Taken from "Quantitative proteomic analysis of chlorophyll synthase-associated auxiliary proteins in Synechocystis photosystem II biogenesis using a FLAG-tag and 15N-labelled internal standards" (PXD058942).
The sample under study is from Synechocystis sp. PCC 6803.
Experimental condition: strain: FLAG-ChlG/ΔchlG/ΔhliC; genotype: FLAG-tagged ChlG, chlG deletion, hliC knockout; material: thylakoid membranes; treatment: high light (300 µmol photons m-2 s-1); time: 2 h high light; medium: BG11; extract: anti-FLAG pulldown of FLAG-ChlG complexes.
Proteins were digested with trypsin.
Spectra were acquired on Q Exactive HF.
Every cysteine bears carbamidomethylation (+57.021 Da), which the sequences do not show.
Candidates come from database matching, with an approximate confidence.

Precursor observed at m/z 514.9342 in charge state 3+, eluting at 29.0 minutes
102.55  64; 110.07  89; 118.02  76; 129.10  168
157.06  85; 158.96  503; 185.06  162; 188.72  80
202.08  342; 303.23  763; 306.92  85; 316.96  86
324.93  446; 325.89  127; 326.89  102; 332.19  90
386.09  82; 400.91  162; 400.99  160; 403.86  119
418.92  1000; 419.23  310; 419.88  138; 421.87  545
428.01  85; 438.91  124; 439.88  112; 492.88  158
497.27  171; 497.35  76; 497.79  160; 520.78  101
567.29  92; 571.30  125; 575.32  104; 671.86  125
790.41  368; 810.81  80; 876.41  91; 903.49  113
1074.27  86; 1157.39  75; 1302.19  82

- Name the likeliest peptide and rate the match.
  SNSITHITNGVSGGAK - 99%

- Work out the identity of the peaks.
  790.41 (y9); 202.08 (b2); 419.23 (y5); 129.10 (y1-H2O); 185.06 (b2-NH3); 571.30 (y12 2+); 903.49 (y10); 575.32 (y7); 520.78 (y11 2+); 332.19 (y4); 110.07 (imm. H)

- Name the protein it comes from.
  Small ribosomal subunit protein uS5 (rpsE, P73304), residues 85 to 100.

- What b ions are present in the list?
  b2.

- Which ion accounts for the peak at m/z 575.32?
  At m/z 575.32 the ion is y7, which denotes the last 7 residues (GVSGGAK), charge 1+.

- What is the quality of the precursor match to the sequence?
  With a calculated m/z of 514.9339, the error comes to +0.6 ppm.